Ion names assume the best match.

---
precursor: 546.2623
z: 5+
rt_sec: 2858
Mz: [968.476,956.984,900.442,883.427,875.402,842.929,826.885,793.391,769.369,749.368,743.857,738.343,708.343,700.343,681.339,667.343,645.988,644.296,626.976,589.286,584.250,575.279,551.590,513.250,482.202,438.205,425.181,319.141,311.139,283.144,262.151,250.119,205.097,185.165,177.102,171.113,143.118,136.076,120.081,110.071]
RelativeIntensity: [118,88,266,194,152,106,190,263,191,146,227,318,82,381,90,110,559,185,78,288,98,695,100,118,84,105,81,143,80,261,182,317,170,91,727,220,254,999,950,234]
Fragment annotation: 110.071 [imm H]; 120.081 [imm F]; 136.076 [imm Y]; 143.118 [internal GI-CO]; 171.113 [internal GI]; 177.102 [a2]; 205.097 [b2]; 262.151 [y2]; 283.144 [internal YF-CO]; 311.139 [internal YF]; 319.141 [b3]; 425.181 [internal FNY]; 438.205 [y7++]; 482.202 [b4]; 513.250 [y13+++]; 551.590 [y14+++]; 575.279 [y5]; 589.286 [y15+++]; 626.976 [y16+++]; 644.296 [y11++]; 645.988 [y17+++]; 700.343 [y18+++]; 738.343 [y6]; 749.368 [y19+++]; 769.369 [y13++]; 826.885 [y14++]; 875.402 [y7]; 883.427 [y15++]; 968.476 [y17++]
Proposed peptides: {"GFNYFYGILDHLAGHFHYPSESR": "99%"}
PTMs: none; Chemical formula: C129H171N33O34; Monoisotopic mass: 2726.2666 Da; Precursor mass error: +3.1 ppm; Intensity explained: 83%; Backbone bonds with an ion: 14 of 22; Source protein: Sulfatase (Amuc_0451, B2UNH7); Position in protein: 168-190

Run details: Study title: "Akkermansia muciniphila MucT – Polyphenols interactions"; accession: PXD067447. The sample is from Akkermansia muciniphila ATCC BAA-835. Recorded for this sample: strain: MucT (ATCC BAA-835); material: cells; medium: basal medium; treatment: vehicle control; time: 21 h. Cleaved with trypsin. Spectra were acquired by HCD fragmentation; the instrument was Orbitrap Exploris 480.